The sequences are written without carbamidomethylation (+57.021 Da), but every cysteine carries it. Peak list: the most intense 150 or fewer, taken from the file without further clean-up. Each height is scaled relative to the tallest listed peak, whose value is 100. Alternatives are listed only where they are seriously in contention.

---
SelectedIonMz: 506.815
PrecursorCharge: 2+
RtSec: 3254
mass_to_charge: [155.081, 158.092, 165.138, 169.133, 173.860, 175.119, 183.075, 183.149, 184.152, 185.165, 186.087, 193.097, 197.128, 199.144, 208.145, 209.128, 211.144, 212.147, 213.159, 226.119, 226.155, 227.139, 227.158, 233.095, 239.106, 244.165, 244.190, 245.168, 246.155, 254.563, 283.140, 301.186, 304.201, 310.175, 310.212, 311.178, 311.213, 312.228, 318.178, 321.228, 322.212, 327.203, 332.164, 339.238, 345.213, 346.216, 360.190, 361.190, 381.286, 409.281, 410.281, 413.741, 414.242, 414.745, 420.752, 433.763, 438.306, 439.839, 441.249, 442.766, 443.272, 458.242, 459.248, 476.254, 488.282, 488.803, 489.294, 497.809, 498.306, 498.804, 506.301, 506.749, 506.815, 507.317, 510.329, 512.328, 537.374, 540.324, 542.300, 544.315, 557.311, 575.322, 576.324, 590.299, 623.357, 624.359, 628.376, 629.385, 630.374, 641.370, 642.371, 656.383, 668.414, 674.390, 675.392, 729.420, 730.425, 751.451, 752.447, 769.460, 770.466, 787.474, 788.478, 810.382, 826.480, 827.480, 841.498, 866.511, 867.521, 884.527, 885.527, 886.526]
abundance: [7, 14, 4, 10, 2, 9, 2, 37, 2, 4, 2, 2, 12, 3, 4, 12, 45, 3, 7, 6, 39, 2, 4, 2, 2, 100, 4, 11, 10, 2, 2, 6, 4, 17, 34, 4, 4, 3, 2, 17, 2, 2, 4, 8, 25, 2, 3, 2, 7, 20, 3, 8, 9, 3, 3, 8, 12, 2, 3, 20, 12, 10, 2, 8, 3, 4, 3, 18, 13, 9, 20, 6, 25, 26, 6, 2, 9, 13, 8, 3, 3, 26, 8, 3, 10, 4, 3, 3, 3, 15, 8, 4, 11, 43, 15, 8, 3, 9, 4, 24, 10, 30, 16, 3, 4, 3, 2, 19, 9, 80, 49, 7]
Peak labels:
- 244.165: y2
- 345.213: y3
- 476.254: y4
- 575.322: y5
- 674.390: y6
- 787.474: y7
- 884.527: y8
- 442.766: y8^2
- 226.155: b2
- 339.238: b3
- 438.306: b4
- 537.374: b5
- 668.414: b6
- 769.460: b7
- 866.511: b8
- 433.763: b8^2
- 227.139: y2-NH3
- 327.203: y3-H2O
- 458.242: y4-H2O
- 557.311: y5-H2O
- 656.383: y6-H2O
- 208.145: b2-H2O
- 209.128: b2-NH3
- 321.228: b3-H2O
- 322.212: b3-NH3
- 211.144: b4-NH3^2
- 751.451: b7-H2O
- 497.809: precursor-H2O^2
- 506.815: precursor^2
- 185.165: internal LV-CO
- 199.144: internal VV
- 213.159: internal LV
- 233.095: internal MT
- 310.212: internal PLV
- 312.228: internal LVV
- 332.164: internal VMT
- 409.281: internal PLVV
- 540.324: internal PLVVM
- 641.370: internal PLVVMT
- 227.158: b2 13C
- 245.168: y2 13C
- 311.213: internal PLV 13C
- 346.216: y3 13C
- 410.281: internal PLVV 13C
- 459.248: y4-H2O 13C
- 507.317: precursor^2 13C
- 576.324: y5 13C
- 642.371: internal PLVVMT 13C
- 675.392: y6 13C
- 770.466: b7 13C
- 788.478: y7 13C
- 867.521: b8 13C
- 885.527: y8 13C
- 886.526: y8 13C2
Best match: KPLVVMTPK
Confidence: 0.99
PTMs: none
Molecular formula: C47H85N11O11S
Theoretical neutral mass: 1011.6151 Da
Share of listed intensity explained: 72%
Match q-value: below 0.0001
Protein's organism: Pseudomonas aeruginosa
Further peaks fit a co-eluting peptide: NAPGALGLNGK, charge 2, m/z 506.28; its peaks: b2 186.087, b3 283.140, y3 318.178, y5 488.282, y8 729.420, y9 826.480

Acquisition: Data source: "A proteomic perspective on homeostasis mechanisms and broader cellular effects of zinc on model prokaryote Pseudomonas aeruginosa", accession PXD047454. The sample was prepared from Pseudomonas aeruginosa PAO1. Experimental condition: material: cells; medium: M9 minimal medium; time: 16 h (mid-log phase). Cleaved with trypsin. Data were collected on Q Exactive.